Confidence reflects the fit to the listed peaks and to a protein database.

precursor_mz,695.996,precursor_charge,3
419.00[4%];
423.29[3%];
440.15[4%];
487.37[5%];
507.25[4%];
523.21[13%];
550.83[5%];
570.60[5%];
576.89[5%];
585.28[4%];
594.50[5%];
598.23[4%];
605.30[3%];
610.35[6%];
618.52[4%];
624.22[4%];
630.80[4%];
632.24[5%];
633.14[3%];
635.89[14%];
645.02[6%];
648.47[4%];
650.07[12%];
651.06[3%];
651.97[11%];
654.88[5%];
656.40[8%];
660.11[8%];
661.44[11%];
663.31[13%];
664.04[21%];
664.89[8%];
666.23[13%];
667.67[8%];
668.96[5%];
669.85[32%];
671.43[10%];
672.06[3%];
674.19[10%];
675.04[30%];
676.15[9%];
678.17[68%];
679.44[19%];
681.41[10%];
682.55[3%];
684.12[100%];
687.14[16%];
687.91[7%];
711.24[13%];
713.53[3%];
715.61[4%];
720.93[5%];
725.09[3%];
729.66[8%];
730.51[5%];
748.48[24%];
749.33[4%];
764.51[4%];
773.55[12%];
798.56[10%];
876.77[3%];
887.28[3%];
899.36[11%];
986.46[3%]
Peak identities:
523.21 y4
610.35 y5 +S
711.24 y6 +T
899.36 y8 +TS
986.46 y9 +S
669.85 y13++
713.53 y14++ +S
661.44 b4
748.48 b5 +S
635.89 b11-H2O++
679.44 b12-H2O++
773.55 b14-H2O++
798.56 y16++ or y7
749.33 b5 isotope
Ranked matches:
1) [+229.1629]-NM[+15.9949]GLSPPASSTSTSSTC[+57.0215]R (0.90)
Molecular formula: C79[13C]4H141N24[15N]O33S2
Calculated mass: 2084.9670 Da
Share of listed intensity explained: 26%
Cleavages seen: 7 of 17
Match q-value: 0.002
From protein: Chromobox protein homolog 8 (CBX8, Q9HC52)

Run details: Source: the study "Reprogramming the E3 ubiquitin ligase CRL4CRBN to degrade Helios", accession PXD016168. The biological source of the sample is Homo sapiens. Conditions of this sample: run type: fraction series; strain: Jurkat; material: cells; health: T-cell acute lymphoblastic leukemia cell line; time: 4 hours; tmt channels: vehicle (DMSO) x3, ALV1 1 µM, ALV2 1 µM; fraction: 19. Protease used: trypsin. Spectra from Orbitrap Fusion Lumos, fragmentation method CID. Fragment tolerance: 0.5 m/z.